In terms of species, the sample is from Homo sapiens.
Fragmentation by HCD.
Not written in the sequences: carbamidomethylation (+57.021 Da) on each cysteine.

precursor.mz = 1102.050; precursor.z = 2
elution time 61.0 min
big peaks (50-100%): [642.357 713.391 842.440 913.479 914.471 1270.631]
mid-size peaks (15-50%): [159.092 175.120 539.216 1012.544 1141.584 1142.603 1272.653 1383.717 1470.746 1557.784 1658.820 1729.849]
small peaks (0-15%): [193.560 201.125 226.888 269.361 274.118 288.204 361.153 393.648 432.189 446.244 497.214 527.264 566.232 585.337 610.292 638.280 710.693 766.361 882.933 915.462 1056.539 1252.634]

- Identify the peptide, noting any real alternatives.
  {"LSSWATSSIEEVAEAGPEALR": 0.99}

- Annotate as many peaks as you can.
  y1 175.120; y2 288.204; y5 585.337; y6 642.357; y7 713.391; y8 842.440; y9 913.479; y10 1012.544; y11 1141.584; y12 1270.631; y13 1383.717; y14 1470.746; y15 1557.784; y16 1658.820; y17 1729.849; b2 201.125; y12-H2O 1252.634; b5-H2O 527.264; b9-H2O 915.462; internal SW 274.118; internal SSW 361.153; internal SSWA 432.189; Imm-W 159.092

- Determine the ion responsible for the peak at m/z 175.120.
  m/z 175.120 is assigned as y1, that is, the last residue (R), charge 1+.

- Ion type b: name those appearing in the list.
  b2.

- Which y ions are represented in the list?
  y1, y2, y5, y6, y7, y8, y9, y10, y11, y12, y13, y14, y15, y16 and y17.

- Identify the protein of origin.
  2-Hydroxyacid oxidase 1 (HAO1, Q9UJM8), residues 107 to 127.